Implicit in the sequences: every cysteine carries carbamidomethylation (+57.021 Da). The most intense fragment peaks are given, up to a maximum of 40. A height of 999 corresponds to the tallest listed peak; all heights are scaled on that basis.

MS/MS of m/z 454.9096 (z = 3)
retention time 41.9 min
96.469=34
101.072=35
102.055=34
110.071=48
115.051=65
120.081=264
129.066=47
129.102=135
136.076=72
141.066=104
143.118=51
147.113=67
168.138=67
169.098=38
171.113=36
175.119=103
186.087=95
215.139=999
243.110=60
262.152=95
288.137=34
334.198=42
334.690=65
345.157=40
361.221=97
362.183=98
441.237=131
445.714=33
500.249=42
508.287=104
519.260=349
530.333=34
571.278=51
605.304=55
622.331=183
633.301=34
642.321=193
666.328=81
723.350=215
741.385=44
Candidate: KGEQGAAVNFVSR (0.99)
PTMs: none; Backbone bonds with an ion: 8 of 12; From protein: Pescadillo homolog (WBGene00118107, A0A2A6CHL4); Position in protein: 158-170; Order taken from the database: K1-G5
What each peak is: 101.072 [immonium Q] | 102.055 [immonium E] | 120.081 [immonium F] | 169.098 [b2-NH3+] | 175.119 [y1+] | 262.152 [y2+] | 361.221 [y3+] | 500.249 [b5+] | 508.287 [y4+] | 571.278 [b6+] | 605.304 [y5-NH3+] | 622.331 [y5+] | 642.321 [b7+] | 741.385 [b8+]

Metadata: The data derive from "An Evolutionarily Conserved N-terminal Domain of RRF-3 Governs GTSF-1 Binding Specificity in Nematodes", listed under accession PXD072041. Species in the dataset: Caenorhabditis briggsae and Pristionchus pacificus. The proteins underwent trypsin digestion. The instrument was Q Exactive Plus, and the fragmentation method was HCD.